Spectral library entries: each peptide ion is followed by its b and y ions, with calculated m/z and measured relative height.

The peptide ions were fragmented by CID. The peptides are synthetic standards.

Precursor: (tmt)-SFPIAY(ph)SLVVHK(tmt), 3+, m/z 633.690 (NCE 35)
257.171   0.310 "y2^2"
306.705   0.220 "y3^2"
317.202   0.030 "b1"
356.239   0.100 "y4^2"
376.276   0.680 "y1"
412.781   0.040 "y5^2"
456.297   0.060 "y6^2"
464.271   0.120 "b2"
513.335   1.000 "y2"
561.323   0.070 "b3"
577.812   0.110 "y7^2"
612.403   0.760 "y3"
613.331   0.350 "y8^2"
669.873   0.010 "y9^2"
674.407   0.300 "b4"
711.471   0.240 "y4"
718.399   0.160 "y10^2"
745.445   0.230 "b5"
762.397   0.250 "b11^2"
791.933   0.050 "y11^2"
824.556   0.050 "y5"
911.588   0.040 "y6"
988.474   0.050 "b6"
1075.506   0.120 "b7"
1188.590   0.140 "b8"
1287.659   0.130 "b9"
1386.727   0.090 "b10"

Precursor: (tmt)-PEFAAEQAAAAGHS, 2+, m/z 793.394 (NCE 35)
243.109   0.060 "y2"
300.130   0.110 "y3"
371.167   0.140 "y4"
442.204   0.150 "y5"
456.266   0.120 "b2"
513.242   0.090 "y6"
584.279   0.100 "y7"
603.334   0.100 "b3"
674.371   0.160 "b4"
712.337   0.070 "y8"
740.873   1.000 "b13^2"
745.408   0.220 "b5"
841.380   0.030 "y9"
874.451   0.250 "b6"
912.417   0.040 "y10"
983.454   0.060 "y11"
1002.509   0.220 "b7"
1073.547   0.300 "b8"
1130.522   0.080 "y12"
1144.584   0.450 "b9"
1215.621   0.510 "b10"
1259.565   0.020 "y13"
1286.658   0.500 "b11"
1343.679   0.570 "b12"

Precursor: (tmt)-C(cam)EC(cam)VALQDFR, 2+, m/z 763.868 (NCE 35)
322.187   0.690 "y2"
390.201   0.050 "b1"
437.214   0.020 "y3"
519.243   0.100 "b2"
565.273   0.030 "y4"
678.357   0.060 "y5"
679.274   0.130 "b3"
749.394   0.110 "y6"
778.343   0.120 "b4"
848.462   0.050 "y7"
849.380   0.240 "b5"
962.464   0.160 "b6"
1008.493   0.120 "y8"
1090.522   0.100 "b7"
1137.536   0.070 "y9"
1205.549   1.000 "b8"
1352.618   0.050 "b9"